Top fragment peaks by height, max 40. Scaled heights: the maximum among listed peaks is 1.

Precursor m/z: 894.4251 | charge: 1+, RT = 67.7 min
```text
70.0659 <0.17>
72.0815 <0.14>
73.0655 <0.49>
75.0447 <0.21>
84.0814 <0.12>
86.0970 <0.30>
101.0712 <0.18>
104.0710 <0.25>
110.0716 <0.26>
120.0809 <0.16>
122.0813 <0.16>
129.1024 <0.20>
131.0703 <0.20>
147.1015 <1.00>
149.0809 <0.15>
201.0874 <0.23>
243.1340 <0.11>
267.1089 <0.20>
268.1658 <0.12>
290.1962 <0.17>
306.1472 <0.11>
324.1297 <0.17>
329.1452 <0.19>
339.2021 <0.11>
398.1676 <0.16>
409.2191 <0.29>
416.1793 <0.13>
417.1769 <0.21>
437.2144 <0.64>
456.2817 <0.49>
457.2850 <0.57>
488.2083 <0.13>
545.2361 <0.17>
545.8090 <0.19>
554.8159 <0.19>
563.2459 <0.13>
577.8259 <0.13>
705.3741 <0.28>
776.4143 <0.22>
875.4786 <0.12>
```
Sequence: AEQSFAEL
ID confidence: firm
Chemical formula: C39H59N9O15; Theoretical neutral mass: 893.4131 Da; Explained intensity: 19%; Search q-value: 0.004; Organism: Homo sapiens; Precursor neutral mass: 893.418 Da
Explained peaks: 201.09 = b2 | 329.15 = b3 | 416.18 = b4 | 563.25 = b5 | 243.13 = y2-H2O | 398.17 = b4-H2O | 545.24 = b5-H2O | 86.10 = immonium L/I | 101.07 = immonium Q | 120.08 = immonium F

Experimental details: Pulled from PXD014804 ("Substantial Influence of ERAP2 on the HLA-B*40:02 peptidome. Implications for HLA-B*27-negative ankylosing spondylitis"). The sample material stems from Homo sapiens. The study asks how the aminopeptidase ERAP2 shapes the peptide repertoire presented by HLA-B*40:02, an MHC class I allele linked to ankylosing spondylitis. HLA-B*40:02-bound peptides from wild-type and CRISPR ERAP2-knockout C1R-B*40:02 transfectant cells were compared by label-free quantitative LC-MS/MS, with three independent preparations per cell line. The sample: strain: HMy2.C1R transfected with HLA-B*40:02; material: B lymphoblastoid cells; extract: HLA class I-bound peptides (W6/32 immunoaffinity, acid elution). Enzyme field: none; sample not digested. Fragmentation by HCD; spectra measured on Q Exactive.